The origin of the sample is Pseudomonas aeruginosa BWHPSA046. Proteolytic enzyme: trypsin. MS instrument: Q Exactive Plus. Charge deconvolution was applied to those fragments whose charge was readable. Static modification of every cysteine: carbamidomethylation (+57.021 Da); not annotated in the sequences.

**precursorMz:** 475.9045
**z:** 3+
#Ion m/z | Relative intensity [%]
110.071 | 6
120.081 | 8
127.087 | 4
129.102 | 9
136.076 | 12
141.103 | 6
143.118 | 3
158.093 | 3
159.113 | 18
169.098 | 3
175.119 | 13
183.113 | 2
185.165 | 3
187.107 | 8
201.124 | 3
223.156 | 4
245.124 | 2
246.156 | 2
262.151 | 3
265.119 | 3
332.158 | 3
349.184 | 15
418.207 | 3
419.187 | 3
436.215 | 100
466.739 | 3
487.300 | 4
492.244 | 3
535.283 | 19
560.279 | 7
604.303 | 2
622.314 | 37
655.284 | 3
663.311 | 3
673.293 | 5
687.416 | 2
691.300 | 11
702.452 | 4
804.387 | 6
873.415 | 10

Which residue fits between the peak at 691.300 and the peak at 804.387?
Taking the difference yields 113.087, in agreement with leucine or isoleucine (L/I), residue mass 113.084.

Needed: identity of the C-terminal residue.
Arginine, written R.

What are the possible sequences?
APSTYGGGLSVSSSR (firm, 99%)

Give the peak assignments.
y1 (175.12) | y2 (262.15) | y3 (349.18) | y4 (436.22) | y5 (535.28) | y6 (622.31) | b2 (169.10) | b8 (691.30) | b9 (804.39) | y1-NH3 (158.09) | y2-NH3 (245.12) | y3-NH3 (332.16) | y4-H2O (418.21) | y4-NH3 (419.19) | y6-H2O (604.30) | b8-H2O (673.29) | b10-H2O (873.42) | a2 (141.10) | a8 (663.31) | internal SV-CO (159.11) | internal LS-H2O (183.11) | internal SV (187.11) | internal LS (201.12) | internal TY (265.12) | imm Y (136.08)

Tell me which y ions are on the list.
y1, y2, y3, y4, y5 and y6.

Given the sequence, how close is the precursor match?
Computed m/z 475.9038, giving +1.5 ppm error.